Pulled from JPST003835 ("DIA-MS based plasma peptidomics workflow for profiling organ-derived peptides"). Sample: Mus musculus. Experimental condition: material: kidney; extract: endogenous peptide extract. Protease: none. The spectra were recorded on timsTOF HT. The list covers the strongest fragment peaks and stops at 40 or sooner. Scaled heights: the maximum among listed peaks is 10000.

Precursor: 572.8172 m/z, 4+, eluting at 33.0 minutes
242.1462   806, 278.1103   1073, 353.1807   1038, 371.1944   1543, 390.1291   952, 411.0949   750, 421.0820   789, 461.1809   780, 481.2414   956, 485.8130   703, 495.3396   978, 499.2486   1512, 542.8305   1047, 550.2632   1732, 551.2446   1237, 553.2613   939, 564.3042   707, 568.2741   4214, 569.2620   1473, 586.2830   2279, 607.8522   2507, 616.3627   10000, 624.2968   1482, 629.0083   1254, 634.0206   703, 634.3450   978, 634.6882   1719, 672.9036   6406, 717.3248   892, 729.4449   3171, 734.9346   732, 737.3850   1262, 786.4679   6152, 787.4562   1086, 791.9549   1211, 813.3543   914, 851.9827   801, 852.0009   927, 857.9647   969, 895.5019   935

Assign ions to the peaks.
y4	553.2613
y5 +A	624.2968
y6 +L	737.3850
y10++	616.3627
y11++ +I	672.9036
y12++ +I	729.4449
y13++ +N	786.4679
y14++ +M	851.9827
y15++ +S	895.5019
b3 +QEL	371.1944
b4 +Q	499.2486
b5 +S	586.2830
b6 +M	717.3248
y10-NH3++	607.8522
b3-H2O	353.1807
b4-H2O	481.2414
b5-H2O	568.2741
b5-NH3	569.2620
b7-H2O	813.3543
int QSMN	461.1809
int PRLK	495.3396

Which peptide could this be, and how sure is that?
QELQSMNIIPRLKLAKYNE
ID confidence: 99%

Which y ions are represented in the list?
y4, y5, y6, y10, y11, y12, y13, y14 and y15.

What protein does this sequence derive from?
DNA-directed RNA polymerase III subunit RPC2 (Polr3b, P59470), residues 1115 to 1133.

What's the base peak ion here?
At m/z 616.3627 the ion is y10++, which denotes the last 10 residues (PRLKLAKYNE), charge 2+.